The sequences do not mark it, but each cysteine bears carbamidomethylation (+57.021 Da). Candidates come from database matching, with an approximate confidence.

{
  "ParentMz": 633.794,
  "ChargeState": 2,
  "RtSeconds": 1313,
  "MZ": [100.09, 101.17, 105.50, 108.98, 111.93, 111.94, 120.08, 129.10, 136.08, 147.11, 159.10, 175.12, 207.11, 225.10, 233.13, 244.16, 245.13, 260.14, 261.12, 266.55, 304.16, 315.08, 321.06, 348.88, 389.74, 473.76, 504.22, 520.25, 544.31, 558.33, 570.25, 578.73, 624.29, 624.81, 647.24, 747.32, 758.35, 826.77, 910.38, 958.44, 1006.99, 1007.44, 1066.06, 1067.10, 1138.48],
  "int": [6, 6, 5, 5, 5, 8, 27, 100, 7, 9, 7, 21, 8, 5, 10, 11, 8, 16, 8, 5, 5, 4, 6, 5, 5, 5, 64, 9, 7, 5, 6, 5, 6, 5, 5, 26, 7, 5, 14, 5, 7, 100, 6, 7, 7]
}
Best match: KMPYGEQEER
Match probability: 99%
Mods: none
Theoretical neutral mass: 1265.5710 Da
Backbone bonds with an ion: 6 of 9
Protein: Protein kinase domain-containing protein (AXG93_3310s1170, A0A176W0X2)
Residues: 325-334
Species: Marchantia polymorpha
Neutral mass: 1265.573 Da
Order not shown by the fragments: G5-E8
Fragment matches:
- y1 +R, 175.12
- y2 +E, 304.16
- y6, 747.32
- y7 +Y, 910.38
- y8 +P, 1007.44
- y8 2+, 504.22
- y9 +M, 1138.48
- b2 +KM, 260.14
- b4 +PY, 520.25
- int. PY-CO, 233.13
- int. PY, 261.12
- immonium Y, 136.08

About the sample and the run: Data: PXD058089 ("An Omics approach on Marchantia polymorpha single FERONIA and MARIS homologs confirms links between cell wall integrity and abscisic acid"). The sample is from Marchantia polymorpha. Experimental condition: run type: fraction series; material: thallus with rhizoids; pooled conditions: Tak-1, Tak-2, Mpfer-1, Mpmri-1; extract: strong cation exchange fractionation; fraction: SCX fraction 8. Enzyme: trypsin. The fragmentation method was HCD, and the measurements were made on Q Exactive Plus.